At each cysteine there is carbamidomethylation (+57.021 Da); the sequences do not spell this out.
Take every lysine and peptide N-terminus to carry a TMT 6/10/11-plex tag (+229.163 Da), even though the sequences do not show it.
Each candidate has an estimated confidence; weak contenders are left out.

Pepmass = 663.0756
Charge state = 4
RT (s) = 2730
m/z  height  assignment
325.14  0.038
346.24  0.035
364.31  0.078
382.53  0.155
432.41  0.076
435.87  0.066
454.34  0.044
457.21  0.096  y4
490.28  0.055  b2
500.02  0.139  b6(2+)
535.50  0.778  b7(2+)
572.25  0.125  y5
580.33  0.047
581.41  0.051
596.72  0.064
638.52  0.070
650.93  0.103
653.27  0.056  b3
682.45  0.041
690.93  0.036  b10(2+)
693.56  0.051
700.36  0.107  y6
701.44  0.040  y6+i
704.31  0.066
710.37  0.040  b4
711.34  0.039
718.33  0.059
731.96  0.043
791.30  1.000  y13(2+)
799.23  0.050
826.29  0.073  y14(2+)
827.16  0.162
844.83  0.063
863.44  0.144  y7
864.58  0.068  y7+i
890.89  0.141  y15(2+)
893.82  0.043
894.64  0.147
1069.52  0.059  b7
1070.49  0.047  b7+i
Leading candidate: FLYGCQAPTICFVYQDPQGR
Reliability: 0.99
PTMs: only the fixed ones; Formula: C117[13C]4H178N29[15N]O33S2; Precursor error: +0.5 ppm; Bonds covered: 11 of 19; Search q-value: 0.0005; Order taken from the database: F1-L2, P8-I10, C11-V13, P17-R20

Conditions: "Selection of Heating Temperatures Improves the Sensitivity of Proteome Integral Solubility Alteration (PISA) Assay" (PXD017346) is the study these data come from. The sample comes from Homo sapiens. Sample conditions: material: cell line lysate. Proteolysis was carried out with trypsin. The spectra come from Orbitrap Fusion, and fragmentation was by CID. Expect fragment mass errors of up to 0.5 m/z.